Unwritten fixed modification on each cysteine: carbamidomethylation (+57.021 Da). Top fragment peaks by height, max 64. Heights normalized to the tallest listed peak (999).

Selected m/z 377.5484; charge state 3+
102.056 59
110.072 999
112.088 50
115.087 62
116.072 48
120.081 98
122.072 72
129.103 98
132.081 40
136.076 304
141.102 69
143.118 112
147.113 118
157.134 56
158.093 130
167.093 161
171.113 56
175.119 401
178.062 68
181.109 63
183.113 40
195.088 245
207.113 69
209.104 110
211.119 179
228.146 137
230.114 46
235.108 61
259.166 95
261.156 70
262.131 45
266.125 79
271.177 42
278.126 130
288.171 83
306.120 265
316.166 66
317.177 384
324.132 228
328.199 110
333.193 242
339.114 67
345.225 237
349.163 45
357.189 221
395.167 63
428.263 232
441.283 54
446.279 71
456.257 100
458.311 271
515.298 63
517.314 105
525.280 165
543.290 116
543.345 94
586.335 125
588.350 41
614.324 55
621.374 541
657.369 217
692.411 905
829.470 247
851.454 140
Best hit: AREVSAALWK
Probability correct: 0.99
Elemental formula: C51H83N15O14
Calculated mass: 1129.6244 Da
Mass error: -0.9 ppm
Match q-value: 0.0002
Annotation:
mz,ion
147.113,y(1)
333.193,y(2)
446.279,y(3)
517.314,y(4)
588.350,y(5)
228.146,b(2)
357.189,b(3)
456.257,b(4)
543.290,b(5)
614.324,b(6)
129.103,y(1)-18
316.166,y(2)-17
657.369,y(6)-18
211.119,b(2)-17
525.280,b(5)-18
428.263,a(4)
515.298,a(5)
586.335,a(6)
102.056,Imm-E
112.088,Imm-R-17
Probable co-eluting peptide: IEGHAYLGIR (3+), giving y(1) 175.119, y(3) 345.225, y(4) 458.311, y(5) 621.374, y(6) 692.411, y(7) 829.470

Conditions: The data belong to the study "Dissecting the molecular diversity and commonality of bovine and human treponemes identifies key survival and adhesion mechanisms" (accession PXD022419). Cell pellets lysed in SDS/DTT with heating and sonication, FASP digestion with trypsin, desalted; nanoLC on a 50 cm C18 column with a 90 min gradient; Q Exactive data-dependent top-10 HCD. The sample: material: cell pellet. Digestion: trypsin. Data were collected on Q Exactive.